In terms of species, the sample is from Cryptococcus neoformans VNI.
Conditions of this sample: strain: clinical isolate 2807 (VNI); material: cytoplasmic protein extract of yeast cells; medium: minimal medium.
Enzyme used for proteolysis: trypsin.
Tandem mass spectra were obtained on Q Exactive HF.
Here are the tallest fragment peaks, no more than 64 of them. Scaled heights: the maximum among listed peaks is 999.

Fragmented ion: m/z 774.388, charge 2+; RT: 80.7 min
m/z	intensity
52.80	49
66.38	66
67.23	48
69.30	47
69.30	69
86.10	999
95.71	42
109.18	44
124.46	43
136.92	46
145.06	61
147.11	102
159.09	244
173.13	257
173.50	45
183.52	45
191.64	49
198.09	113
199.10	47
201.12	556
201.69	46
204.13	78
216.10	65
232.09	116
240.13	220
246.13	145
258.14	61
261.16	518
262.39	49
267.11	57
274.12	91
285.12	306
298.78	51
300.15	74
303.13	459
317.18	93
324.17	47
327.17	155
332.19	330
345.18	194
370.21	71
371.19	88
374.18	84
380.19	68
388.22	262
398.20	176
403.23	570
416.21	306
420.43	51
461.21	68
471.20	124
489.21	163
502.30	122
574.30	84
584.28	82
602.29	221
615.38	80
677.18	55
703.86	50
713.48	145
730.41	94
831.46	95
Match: ISGSAWDTDLVAAGGK
Assignment confidence: almost certain
Next best: n/a
Chemical formula: C67H106N18O24
Calculated monoisotopic mass: 1546.7627 Da
Matched intensity: 72%
Cleavages seen: 13 of 15
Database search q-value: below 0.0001
Source protein: Coronin (CNAG_05301, J9VJD9)
Species: Cryptococcus neoformans
Stretches of unproven order: I1-S2, D7-T8
Assignments: 147.11 [y1] | 204.13 [y2] | 261.16 [y3] | 332.19 [y4] | 403.23 [y5] | 502.30 [y6] | 615.38 [y7] | 730.41 [y8] | 201.12 [b2] | 258.14 [b3] | 345.18 [b4] | 416.21 [b5] | 602.29 [b6] | 240.13 [b3-H2O] | 327.17 [b4-H2O] | 398.20 [b5-H2O] | 584.28 [b6-H2O] | 173.13 [a2] | 317.18 [a4] | 388.22 [a5] | 574.30 [a6] | 145.06 [internal SG] | 198.09 [internal GSA-H2O] | 216.10 [internal GSA] | 232.09 [internal SGS] | 303.13 [internal SGSA] | 86.10 [imm. L/I] | 159.09 [imm. W]